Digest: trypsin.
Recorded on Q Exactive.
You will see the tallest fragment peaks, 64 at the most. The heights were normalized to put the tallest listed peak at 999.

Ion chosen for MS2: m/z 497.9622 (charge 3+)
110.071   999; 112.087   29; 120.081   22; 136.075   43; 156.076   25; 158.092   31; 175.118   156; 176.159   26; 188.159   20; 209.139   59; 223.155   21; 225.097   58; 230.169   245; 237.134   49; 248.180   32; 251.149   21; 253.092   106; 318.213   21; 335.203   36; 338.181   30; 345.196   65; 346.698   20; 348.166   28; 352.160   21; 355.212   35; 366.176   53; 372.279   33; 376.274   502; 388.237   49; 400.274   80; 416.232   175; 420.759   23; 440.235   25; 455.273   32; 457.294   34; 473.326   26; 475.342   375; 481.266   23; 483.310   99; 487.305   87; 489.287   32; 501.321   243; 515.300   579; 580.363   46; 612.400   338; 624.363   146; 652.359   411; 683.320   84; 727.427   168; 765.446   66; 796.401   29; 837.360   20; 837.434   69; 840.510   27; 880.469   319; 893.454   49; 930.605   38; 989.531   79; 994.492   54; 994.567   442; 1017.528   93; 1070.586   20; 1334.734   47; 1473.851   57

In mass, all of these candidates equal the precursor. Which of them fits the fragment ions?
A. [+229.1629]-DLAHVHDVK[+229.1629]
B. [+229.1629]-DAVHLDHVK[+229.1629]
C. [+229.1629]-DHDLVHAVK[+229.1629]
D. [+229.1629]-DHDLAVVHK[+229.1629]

(B)
The b and y ion matches total 6 for A, 14 for B, 4 for C and 4 for D.

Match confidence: almost certain
Ions assigned: {"y1 +K[+229.1629]": 376.274, "y2 +V": 475.342, "y3 +H": 612.400, "y4 +D": 727.427, "y5 +L": 840.510, "y5^2": 420.759, "y6^2 +H": 489.287, "b1 +[+229.1629]-D": 345.196, "b2 +A": 416.232, "b3 +V": 515.300, "b4 +H": 652.359, "b5 +L": 765.446, "b6 +D": 880.469, "b7 +H": 1017.528, "y4-H2O^2": 355.212, "a2": 388.237, "a3": 487.305, "a4": 624.363, "a7": 989.531, "internal-VH-CO": 209.139, "internal-HL-CO": 223.155, "internal-DH-CO": 225.097, "internal-VH": 237.134, "internal-HL": 251.149, "internal-DH": 253.092, "internal-DHV": 352.160, "internal-HLD": 366.176, "imm. H": 110.071, "cleaved tag": 230.169}